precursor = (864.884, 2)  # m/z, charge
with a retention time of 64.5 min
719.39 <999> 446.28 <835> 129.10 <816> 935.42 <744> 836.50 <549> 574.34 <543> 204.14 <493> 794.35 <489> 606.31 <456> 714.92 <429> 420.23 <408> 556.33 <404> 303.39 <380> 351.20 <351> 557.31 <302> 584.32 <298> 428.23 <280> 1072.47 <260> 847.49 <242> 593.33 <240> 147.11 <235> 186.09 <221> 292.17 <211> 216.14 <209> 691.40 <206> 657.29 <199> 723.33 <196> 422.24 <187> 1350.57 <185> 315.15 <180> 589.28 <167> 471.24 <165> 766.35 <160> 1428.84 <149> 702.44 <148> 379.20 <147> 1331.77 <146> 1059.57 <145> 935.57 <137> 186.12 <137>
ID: SKYYDHPDGEDAFGK
Match confidence: 99%
PTMs: none
Share of listed intensity explained: 37%
Backbone bonds with an ion: 9 of 14
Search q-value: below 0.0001
Protein: NADH dehydrogenase [ubiquinone] 1 alpha subcomplex subunit 11 (ND-B14.7, Q7JYH3)
Neutral mass: 1727.753 Da
Residues the ladder does not order: S1-K2, Y4-D5, P7-D8, G9-D11
Peak labels: 129.10 y1-H2O; 147.11 y1; 186.12 y2-H2O; 204.14 y2; 216.14 b2; 351.20 y3; 379.20 b3; 422.24 y4; 657.29 b5; 723.33 y7; 766.35 a6; 794.35 b6; 935.42 y9; 1072.47 y10; 1350.57 y12
Likely also present: NANPPAEVVPPQAPAKK, 2+, precursor 864.48. Ions: 186.09 b2; 836.50 y8; 935.57 y9; 1331.77 y13; 1428.84 y14

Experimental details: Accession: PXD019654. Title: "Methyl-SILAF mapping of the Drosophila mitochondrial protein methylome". The origin of the sample is Drosophila melanogaster. The sample was digested using trypsin. Fragmentation technique: HCD.